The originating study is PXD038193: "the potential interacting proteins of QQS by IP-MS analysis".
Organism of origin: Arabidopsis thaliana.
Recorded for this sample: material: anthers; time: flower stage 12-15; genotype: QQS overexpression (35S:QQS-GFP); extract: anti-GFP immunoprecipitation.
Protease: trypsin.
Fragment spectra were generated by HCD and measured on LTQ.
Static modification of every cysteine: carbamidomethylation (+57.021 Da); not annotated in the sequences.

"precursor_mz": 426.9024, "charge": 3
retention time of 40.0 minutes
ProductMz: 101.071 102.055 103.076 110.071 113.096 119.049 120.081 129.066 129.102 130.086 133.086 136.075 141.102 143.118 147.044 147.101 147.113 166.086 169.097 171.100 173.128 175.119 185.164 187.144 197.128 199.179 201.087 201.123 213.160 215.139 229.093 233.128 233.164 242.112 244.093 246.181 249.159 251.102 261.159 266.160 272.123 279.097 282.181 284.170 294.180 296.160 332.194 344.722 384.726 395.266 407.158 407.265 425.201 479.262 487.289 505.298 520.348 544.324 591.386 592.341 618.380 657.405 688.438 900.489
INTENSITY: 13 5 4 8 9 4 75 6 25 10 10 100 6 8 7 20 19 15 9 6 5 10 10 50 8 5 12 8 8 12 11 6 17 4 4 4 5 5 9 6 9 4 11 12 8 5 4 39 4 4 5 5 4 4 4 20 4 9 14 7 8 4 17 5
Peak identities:
102.06 → a1
120.08 → F immonium
129.10 → y1-H2O
130.09 → y1-NH3
147.11 → y1
215.14 → a2
246.18 → y2
272.12 → int(AEA)
296.16 → b3-H2O
332.19 → int(AFL)
425.20 → b4-H2O
487.29 → y5-H2O
505.30 → y5
618.38 → y6
Sequence: EIAEAFLGTTVK (confidence 90%)
Intensity explained: 26% | Bond coverage: 4 of 11 | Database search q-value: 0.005 | From protein: Heat shock 70 kDa protein 2 (HSP70-2, P22954) | Location: 133-144 | Neutral mass: 1277.685 Da